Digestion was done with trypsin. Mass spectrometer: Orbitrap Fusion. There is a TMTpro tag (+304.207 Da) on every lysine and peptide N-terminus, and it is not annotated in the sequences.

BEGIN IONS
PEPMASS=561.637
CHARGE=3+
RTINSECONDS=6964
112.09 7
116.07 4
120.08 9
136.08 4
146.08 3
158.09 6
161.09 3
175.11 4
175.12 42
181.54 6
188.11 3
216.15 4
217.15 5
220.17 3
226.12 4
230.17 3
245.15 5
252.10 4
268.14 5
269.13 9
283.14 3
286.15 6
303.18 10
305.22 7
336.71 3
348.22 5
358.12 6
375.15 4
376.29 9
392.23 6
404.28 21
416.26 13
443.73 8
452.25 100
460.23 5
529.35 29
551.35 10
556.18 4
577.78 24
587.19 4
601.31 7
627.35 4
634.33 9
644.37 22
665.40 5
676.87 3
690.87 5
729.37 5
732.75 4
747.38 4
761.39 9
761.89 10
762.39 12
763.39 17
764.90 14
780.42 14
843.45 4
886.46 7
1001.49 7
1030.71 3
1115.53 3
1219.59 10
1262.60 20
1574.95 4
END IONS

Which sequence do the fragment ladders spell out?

Given a precursor m/z of 561.637 and a charge of 3+, the neutral mass equals 1681.889 Da.

Starting from water plus a proton (19.018), the y series reads from the C-terminus:
y1 175.12: +156.10 = R
y2 303.18: +128.06 = Q
y3 416.26: +113.08 = L/I
y4 529.35: +113.09 = L/I
y5 644.37: +115.02 = D
From the last y ion up to MH+: 1038.53 = a stretch of undetermined residues

We read the b series from the N-terminus, starting from a proton (1.007):
b1 404.28: +403.27 = V with the terminal +304.21
b2 551.35: +147.07 = F
b3 665.40: +114.05 = N
b4 780.42: +115.02 = D

Across the two ladders, b 780.42 to the complement of y 644.37: 259.11 = tentatively C + R, or M + Q, order unknown

Putting the steps together: VFND(259.11 Da)DLLQR. This is not a full sequence. Read L as L or I.

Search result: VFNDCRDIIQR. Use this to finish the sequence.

259.11 Da is CR, whose residues add up to 259.110.
Total: 1681.889 Da calculated, 1681.889 Da from the precursor.

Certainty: near certain
Peak identities:
mz,ion
112.09,imm(R-NH3)
120.08,imm(F)
158.09,y1-NH3
175.12,y1
286.15,y2-NH3
303.18,y2
305.22,tag ion
375.15,internal-DCR
376.29,a1
392.23,y6-NH3++
404.28,b1
416.26,y3
443.73,y7-NH3++
452.25,y7++
529.35,y4
551.35,b2
577.78,b7++
627.35,y5-NH3
634.33,b8++
644.37,y5
665.40,b3
690.87,b9++
763.39,b4-NH3
780.42,b4
886.46,y7-NH3
1001.49,y8-NH3
1115.53,y9-NH3
1262.60,y10-NH3